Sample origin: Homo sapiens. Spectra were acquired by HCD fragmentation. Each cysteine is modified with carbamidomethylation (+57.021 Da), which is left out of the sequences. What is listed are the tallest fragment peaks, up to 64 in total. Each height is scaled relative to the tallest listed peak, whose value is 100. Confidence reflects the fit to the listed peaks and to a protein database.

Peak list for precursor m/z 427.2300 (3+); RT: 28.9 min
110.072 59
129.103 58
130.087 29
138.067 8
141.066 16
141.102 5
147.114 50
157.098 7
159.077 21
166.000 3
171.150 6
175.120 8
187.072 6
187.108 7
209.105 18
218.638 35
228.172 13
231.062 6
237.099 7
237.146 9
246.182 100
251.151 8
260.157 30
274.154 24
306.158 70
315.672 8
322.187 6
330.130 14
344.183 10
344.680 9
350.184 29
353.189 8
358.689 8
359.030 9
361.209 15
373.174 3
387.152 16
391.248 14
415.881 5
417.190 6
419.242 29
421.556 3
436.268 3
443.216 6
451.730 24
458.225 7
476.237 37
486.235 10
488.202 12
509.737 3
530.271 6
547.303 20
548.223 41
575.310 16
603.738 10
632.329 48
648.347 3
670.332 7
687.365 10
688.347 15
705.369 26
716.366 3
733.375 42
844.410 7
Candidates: {"PAHLQTGVDDVK": "almost certain"}
Mods: none
Elemental formula: C55H90N16O19
Calculated monoisotopic mass: 1278.6568 Da
Bond coverage: 9 of 11
From protein: Phenylethanolamine N-methyltransferase (PNMT, P11086)
Protein's organism: Homo sapiens
Precursor neutral mass: 1278.668 Da
Order not shown by the fragments: P1-H3
Identified fragments:
mz,ion
147.11,y1
246.18,y2
361.21,y3
476.24,y4
575.31,y5
632.33,y6
733.38,y7
306.16,b3
419.24,b4
547.30,b5
274.15,b5 2+
648.35,b6
705.37,b7
353.19,b7 2+
129.10,y1-H2O
130.09,y1-NH3
228.17,y2-H2O
344.18,y3-NH3
458.23,y4-H2O
844.41,y8-NH3
530.27,b5-NH3
315.67,b6-H2O 2+
687.37,b7-H2O
688.35,b7-NH3
141.10,a2
391.25,a4
421.56,prec-NH3 3+
141.07,internal TG-H2O
157.10,internal GV
159.08,internal TG
209.11,internal AH
231.06,internal DD
251.15,internal HL
322.19,internal AHL
330.13,internal VDD
373.17,internal TGVD
387.15,internal GVDD
110.07,immonium H